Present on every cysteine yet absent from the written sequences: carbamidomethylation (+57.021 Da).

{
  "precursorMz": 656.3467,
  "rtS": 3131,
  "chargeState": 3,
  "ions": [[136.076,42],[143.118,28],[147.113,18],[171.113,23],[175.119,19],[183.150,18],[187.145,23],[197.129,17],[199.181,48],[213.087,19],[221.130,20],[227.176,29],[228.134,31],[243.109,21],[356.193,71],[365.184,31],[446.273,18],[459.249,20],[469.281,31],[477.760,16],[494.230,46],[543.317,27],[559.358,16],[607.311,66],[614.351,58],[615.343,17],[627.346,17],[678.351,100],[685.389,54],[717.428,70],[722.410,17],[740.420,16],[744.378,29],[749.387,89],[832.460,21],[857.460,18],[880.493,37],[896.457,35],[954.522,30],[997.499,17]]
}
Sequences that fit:
1. INQIGTLTETFAAIEM(+15.99)AK	99%
Mods: oxidation on M16 | Calculated monoisotopic mass: 1966.0081 Da | Matched intensity: 59% | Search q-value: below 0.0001 | Neutral mass: 1966.018 Da
Ions assigned: 678.351 [y6] | 749.387 [y7] | 356.193 [b3] | 607.311 [y5] | 614.351 [y6-CH4SO] | 685.389 [y7-CH4SO] | 494.230 [y4] | 896.457 [y8] | 365.184 [y3] | 228.134 [b2] | 469.281 [b4] | 143.118 [int IG-CO] | 543.317 [y5-CH4SO] | 171.113 [int IG] | 832.460 [y8-CH4SO] | 243.109 [int NQ] | 147.113 [y1] | 627.346 [b6] | 997.499 [y9]

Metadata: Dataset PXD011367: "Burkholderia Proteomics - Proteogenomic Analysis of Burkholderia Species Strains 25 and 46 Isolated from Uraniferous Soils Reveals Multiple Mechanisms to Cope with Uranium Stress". In terms of species, the sample is from Burkholderia sp. H5.7(2011). Conditions of this sample: strain: SRS-46; genome: SAMN08567954; material: cells; treatment: untreated (no uranium); dose: 0 µM uranium; time: 1 day; medium: 4 M medium with 0.04% yeast extract. Proteolytic enzyme: trypsin. Tandem mass spectra were obtained on Q Exactive.